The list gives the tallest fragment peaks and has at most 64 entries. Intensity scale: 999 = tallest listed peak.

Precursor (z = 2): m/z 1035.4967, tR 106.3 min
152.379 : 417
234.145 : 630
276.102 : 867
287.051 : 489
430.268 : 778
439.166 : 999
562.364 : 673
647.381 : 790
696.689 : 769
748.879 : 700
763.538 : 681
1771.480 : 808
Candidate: M[+15.9949]QYMGQLNDLEITSPVSK
Estimated confidence: 60%
Runners-up: none
Marked peaks: 234.15: y2, 276.10: b2, 430.27: y4, 439.17: b3

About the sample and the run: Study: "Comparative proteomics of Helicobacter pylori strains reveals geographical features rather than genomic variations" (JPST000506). Experimental condition: organism: Helicobacter pylori. Enzymatic digestion was performed using trypsin.